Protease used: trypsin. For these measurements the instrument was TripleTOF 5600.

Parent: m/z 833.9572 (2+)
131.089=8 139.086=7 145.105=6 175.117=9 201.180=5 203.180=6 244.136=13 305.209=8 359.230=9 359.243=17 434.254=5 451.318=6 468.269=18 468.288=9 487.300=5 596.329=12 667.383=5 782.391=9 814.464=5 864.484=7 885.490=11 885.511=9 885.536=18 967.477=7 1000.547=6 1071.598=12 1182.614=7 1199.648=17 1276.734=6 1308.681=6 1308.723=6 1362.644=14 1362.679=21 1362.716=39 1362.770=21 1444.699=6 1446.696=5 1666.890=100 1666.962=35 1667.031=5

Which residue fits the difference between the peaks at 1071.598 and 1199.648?
Here the gap is 128.050, a match for glutamine (Q) with its residue mass of 128.059.

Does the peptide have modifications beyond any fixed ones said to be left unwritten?
Yes, this peptide carries an iTRAQ 8-plex tag on the N-terminus.

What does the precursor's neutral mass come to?
That works out to 1665.900 Da: (m/z − 1.00728) × 2.

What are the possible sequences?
{"[iTRAQ8plex]-YQADAGGLLDLAR": 0.99}

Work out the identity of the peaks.
b1 (468.27), y12 (1199.65), y3 (359.24), b2 (596.33), y11 (1071.60), b4 (782.39), y9 (885.51), y1 (175.12), b7 (967.48), y12-17 (1182.61), y10 (1000.55), b10 (1308.68), y8 (814.46), b3 (667.38), y9-18^2 (434.25)